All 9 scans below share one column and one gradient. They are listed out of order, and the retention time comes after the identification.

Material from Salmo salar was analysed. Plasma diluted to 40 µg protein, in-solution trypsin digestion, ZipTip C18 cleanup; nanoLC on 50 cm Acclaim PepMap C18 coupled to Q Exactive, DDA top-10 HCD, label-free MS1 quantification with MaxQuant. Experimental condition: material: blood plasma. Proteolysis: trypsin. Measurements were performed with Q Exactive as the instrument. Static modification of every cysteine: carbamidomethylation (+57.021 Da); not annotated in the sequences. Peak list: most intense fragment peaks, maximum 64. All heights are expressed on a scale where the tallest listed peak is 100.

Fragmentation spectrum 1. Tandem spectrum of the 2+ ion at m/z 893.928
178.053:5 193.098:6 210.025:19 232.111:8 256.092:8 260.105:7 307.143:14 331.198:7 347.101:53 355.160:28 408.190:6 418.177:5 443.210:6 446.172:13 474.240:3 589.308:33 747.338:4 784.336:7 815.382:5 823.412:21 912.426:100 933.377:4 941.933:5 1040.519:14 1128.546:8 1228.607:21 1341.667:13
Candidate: GECVLTSKPPFYTCK
Estimated confidence: confident
Next best: -
Assignments:
912.426  y7
347.101  b3
1228.607  y10
307.143  y2
1040.519  y8
1341.667  y11
446.172  b4
232.111  internal CV-CO
260.105  internal CV
408.190  y3
815.382  y6
418.177  a4
747.338  b7
474.240  internal CVLT
RT (min): 61.9

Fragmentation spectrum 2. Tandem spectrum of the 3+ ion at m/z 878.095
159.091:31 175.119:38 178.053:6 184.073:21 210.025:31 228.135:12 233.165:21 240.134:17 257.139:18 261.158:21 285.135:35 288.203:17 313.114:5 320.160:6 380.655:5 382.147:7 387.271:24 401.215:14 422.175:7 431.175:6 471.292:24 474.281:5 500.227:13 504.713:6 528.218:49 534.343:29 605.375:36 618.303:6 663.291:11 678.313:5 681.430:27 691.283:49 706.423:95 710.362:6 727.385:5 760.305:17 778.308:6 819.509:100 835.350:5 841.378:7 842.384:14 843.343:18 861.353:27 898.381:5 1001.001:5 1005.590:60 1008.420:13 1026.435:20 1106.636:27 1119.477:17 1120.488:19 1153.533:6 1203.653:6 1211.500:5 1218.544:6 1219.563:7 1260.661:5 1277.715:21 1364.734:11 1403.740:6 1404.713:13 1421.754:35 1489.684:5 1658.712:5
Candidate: HFDGAYSTFGQGSGNTWLTAFVLR
Estimated confidence: confident
Next best: -
Assignments:
819.509  y7
706.423  y6
1005.590  y8
691.283  b6
528.218  b5
175.119  y1
605.375  y5
1421.754  y13
285.135  b2
159.091  imm(W)
534.343  y4
1106.636  y9
861.353  b8-H2O
387.271  y3
1277.715  y11
1026.435  b9
257.139  a2
288.203  y2
760.305  b7-H2O
500.227  a5
1008.420  b9-H2O
1404.713  y13-NH3
663.291  a6
1364.734  y12
382.147  b3-H2O
778.308  b7
1403.740  y13-H2O
504.713  b9-H2O++
320.160  internal TAF
431.175  b8-H2O++
1203.653  y10-NH3
380.655  b7-H2O++
898.381  b17-H2O++
1211.500  b11
1260.661  y11-NH3
RT (min): 122.2

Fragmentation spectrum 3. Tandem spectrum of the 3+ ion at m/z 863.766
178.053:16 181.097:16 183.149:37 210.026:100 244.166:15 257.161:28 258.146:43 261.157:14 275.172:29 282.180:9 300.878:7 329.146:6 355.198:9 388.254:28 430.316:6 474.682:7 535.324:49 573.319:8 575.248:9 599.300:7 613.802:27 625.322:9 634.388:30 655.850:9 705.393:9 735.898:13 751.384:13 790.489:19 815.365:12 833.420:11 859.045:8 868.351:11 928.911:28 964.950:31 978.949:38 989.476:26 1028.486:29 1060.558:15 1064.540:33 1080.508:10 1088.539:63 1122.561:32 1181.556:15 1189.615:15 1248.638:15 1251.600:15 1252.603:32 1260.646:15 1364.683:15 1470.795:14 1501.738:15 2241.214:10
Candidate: KVTTCDGAGVVHLECGDGVVFLQK
Estimated confidence: confident
Next best: -
Assignments:
1088.539  b11
535.324  y4
258.146  y2-NH3
1122.561  y10
634.388  y5
275.172  y2
928.911  b18++
257.161  y2-H2O
388.254  y3
989.476  b10
790.489  y7
1364.683  y12
1501.738  y13
1181.556  y22++
1251.600  y11
261.157  internal FL
751.384  y13++
815.365  b8-H2O
1080.508  y20++
329.146  internal GDGV
RT (min): 75.0

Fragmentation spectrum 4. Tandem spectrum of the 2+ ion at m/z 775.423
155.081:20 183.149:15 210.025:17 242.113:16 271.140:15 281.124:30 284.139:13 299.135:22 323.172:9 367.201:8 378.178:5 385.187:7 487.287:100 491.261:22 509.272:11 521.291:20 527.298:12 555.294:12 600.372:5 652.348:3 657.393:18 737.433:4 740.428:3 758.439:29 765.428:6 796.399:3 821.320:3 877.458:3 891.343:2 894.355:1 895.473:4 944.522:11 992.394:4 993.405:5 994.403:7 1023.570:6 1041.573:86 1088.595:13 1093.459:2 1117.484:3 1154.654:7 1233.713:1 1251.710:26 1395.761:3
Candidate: GPGSPLPWTGLPGSVK
Estimated confidence: confident
Next best: -
Assignments:
487.287  y5
1041.573  y10
281.124  b4-H2O
758.439  y8
1251.710  y12
299.135  b4
491.261  b6-H2O
155.081  b2
521.291  y10++
657.393  y7
242.113  internal PGS
271.140  a4
284.139  internal PW
555.294  internal PWTGL
509.272  b6
944.522  y9
1154.654  y11
385.187  internal PWT
1023.570  y10-H2O
600.372  y6
378.178  b5-H2O
1395.761  y14
652.348  internal PLPWTG
740.428  y8-H2O
RT (min): 93.9

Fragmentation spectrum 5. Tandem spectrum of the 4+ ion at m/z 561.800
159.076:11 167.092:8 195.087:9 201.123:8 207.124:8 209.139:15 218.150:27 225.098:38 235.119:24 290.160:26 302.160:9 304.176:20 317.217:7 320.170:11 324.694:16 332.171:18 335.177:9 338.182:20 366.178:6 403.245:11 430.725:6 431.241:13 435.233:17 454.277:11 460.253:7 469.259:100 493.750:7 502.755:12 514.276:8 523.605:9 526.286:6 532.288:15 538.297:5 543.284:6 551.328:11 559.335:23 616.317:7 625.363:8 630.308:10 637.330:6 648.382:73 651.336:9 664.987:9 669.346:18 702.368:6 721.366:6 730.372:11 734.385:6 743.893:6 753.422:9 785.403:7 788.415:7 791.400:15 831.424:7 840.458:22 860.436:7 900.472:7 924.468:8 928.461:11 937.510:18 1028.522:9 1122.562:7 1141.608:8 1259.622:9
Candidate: HSLPPHPTHVLGEGHPPHVKA
Estimated confidence: confident
Next best: -
Assignments:
648.382  y6
225.098  b2
218.150  y2
235.119  internal PH
559.335  internal PPHVK
338.182  b3
332.171  internal PPH
669.346  b6
435.233  b4
324.694  y6++
532.288  b5
431.241  internal PPHV
502.755  b9++
730.372  b14++
551.328  y5
320.170  b3-H2O
454.277  y4
1028.522  y10
335.177  b6++
195.087  internal GH
651.336  b6-H2O
207.124  internal PH-CO
201.123  y2-NH3
1141.608  y11
514.276  b5-H2O
167.092  internal GH-CO
317.217  y3
493.750  b9-H2O++
788.415  y15++
543.284  b10-H2O++
721.366  b14-H2O++
RT (min): 29.5

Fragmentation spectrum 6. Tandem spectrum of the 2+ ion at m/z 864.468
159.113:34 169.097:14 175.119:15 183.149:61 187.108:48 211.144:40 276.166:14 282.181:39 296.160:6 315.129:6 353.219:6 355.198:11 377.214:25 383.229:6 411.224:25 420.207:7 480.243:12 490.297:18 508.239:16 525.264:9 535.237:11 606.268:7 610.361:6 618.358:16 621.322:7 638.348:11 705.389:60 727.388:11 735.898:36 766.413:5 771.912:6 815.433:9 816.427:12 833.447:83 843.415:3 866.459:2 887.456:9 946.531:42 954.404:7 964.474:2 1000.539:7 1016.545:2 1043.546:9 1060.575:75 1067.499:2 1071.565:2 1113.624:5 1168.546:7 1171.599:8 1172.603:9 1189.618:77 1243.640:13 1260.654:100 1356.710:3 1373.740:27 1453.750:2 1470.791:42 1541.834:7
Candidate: SVAPLAENLQSQLTTR
Estimated confidence: confident
Next best: -
Assignments:
1260.654  y11
833.447  y7
1189.618  y10
1060.575  y9
183.149  internal PL-CO
705.389  y6
187.108  b2
1470.791  y13
946.531  y8
211.144  internal PL
282.181  internal APL
735.898  y13++
159.113  a2
1373.740  y12
411.224  internal PLAE
377.214  y3
490.297  y4
618.358  y5
175.119  y1
169.097  b2-H2O
276.166  y2
816.427  y7-NH3
727.388  y13-NH3++
638.348  internal PLAENL
355.198  b4
1172.603  y10-H2O iso1
1043.546  y9-NH3
525.264  internal PLAEN
815.433  y7-H2O
1171.599  y10-H2O
1541.834  y14
353.219  internal APLA
315.129  internal AEN
1356.710  y12-NH3
RT (min): 83.8

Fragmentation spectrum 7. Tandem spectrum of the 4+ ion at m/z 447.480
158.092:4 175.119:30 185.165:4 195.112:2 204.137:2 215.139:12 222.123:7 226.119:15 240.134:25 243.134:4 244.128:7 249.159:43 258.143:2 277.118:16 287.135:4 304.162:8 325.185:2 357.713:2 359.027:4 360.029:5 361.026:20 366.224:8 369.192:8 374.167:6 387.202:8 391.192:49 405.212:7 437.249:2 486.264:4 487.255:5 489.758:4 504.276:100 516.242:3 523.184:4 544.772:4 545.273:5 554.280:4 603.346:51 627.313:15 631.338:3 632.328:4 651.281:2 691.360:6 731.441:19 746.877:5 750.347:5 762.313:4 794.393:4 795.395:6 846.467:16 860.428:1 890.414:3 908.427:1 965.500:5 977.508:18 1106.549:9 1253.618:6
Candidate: YIEKFEMDKVLSER
Estimated confidence: confident
Next best: -
Assignments:
504.276  y4
603.346  y5
391.192  y3
249.159  a2
175.119  y1
240.134  internal EK-H2O
731.441  y6
977.508  y8
277.118  internal FE
846.467  y7
627.313  y10++
215.139  internal IE-CO
1106.549  y9
387.202  internal EKF-H2O
304.162  y2
366.224  y6++
244.128  y4-NH3++
405.212  internal EKF
691.360  y11++
1253.618  y10
374.167  y3-NH3
487.255  y4-NH3
545.273  y9-H2O++ iso1
746.877  y12-H2O++
287.135  y2-NH3
486.264  y4-H2O
158.092  y1-NH3
243.134  internal IE
544.772  y9-H2O++
523.184  internal FEMD
258.143  internal EK
357.713  y6-NH3++
RT (min): 67.6

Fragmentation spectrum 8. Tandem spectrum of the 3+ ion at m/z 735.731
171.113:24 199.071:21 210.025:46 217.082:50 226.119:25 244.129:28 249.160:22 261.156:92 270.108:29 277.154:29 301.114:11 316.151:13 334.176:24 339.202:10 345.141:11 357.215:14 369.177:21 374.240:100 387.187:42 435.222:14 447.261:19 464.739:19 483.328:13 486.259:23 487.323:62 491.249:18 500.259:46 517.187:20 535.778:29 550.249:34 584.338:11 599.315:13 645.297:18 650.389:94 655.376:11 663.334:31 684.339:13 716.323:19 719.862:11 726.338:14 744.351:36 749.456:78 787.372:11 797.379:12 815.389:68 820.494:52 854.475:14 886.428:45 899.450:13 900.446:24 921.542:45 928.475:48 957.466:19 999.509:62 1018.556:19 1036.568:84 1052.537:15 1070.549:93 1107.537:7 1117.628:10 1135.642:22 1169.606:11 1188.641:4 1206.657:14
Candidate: TDQGDKVALAAVDTAVYILNK
Estimated confidence: confident
Next best: -
Assignments:
374.240  y3
650.389  y5
1070.549  b11
261.156  y2
1036.568  y9
749.456  y6
815.389  b8
487.323  y4
999.509  b10
820.494  y7
217.082  b2
928.475  b9
500.259  b10++
921.542  y8
387.187  internal AVDT
744.351  b7
535.778  b11++
277.154  internal YI
244.129  y2-NH3
171.113  internal VA
334.176  internal AVY
1135.642  y10
249.160  internal YI-CO
199.071  b2-H2O
517.187  b5
464.739  b9++
1018.556  y9-H2O
447.261  internal AVYI
491.249  b10-H2O++
1052.537  b11-H2O
726.338  b7-H2O
435.222  internal TAVY
357.215  y3-NH3
684.339  b14-H2O++
316.151  internal VDT
797.379  b8-H2O
719.862  b15-H2O++
1169.606  b12
301.114  internal DQG
345.141  b3
1117.628  y10-H2O
RT (min): 122.3

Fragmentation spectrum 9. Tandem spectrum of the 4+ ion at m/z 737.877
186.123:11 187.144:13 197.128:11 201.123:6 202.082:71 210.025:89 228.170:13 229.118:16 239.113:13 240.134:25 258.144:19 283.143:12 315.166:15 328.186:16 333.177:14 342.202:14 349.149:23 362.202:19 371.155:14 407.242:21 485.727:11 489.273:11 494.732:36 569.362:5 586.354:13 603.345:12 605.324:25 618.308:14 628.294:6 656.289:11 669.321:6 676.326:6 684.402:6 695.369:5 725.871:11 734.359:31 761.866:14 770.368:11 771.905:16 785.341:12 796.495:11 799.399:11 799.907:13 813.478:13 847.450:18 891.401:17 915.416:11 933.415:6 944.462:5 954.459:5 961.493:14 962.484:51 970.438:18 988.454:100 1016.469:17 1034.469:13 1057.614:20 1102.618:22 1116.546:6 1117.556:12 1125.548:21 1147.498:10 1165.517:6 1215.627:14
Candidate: LTTHTDTYTMKIDLVVKPGTDEGVEGK
Estimated confidence: confident
Next best: -
Assignments:
988.454  y10
494.732  y10++
970.438  y10-H2O
891.401  y9
1016.469  b9-H2O
328.186  internal DLV
771.905  y15++
315.166  y3-H2O
371.155  internal PGTD
1215.627  y12
342.202  internal IDL
618.308  y6
333.177  y3
1034.469  b9
187.144  a2
770.368  b7
915.416  b8-H2O
485.727  y10-H2O++
186.123  y2-H2O
489.273  y5
197.128  b2-H2O
1147.498  b10-H2O
1116.546  y11
1165.517  b10
669.321  b6
933.415  b8
RT (min): 68.3